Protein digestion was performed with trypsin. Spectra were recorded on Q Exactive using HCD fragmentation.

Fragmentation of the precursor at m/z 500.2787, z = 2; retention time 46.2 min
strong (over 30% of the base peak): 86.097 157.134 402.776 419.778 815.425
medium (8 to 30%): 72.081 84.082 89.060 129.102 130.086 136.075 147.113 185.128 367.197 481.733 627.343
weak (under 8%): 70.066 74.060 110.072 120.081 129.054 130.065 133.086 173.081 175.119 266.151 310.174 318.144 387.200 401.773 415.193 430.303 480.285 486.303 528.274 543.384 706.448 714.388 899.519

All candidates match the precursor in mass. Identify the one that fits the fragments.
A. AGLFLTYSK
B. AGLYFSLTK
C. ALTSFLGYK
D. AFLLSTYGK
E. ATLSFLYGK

It is C, ALTSFLGYK. Matched b and y fragment ions: 1 for A, 1 for B, 8 for C, 2 for D and 5 for E.

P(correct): 99%
Peaks accounted for:
- 147.11: y1
- 310.17: y2
- 367.20: y3
- 480.29: y4
- 627.34: y5
- 714.39: y6
- 815.43: y7
- 185.13: b2
- 129.10: y1-H2O
- 130.09: y1-NH3
- 157.13: a2
- 74.06: imm. T
- 84.08: imm. K-NH3
- 86.10: imm. L/I
- 120.08: imm. F
- 136.08: imm. Y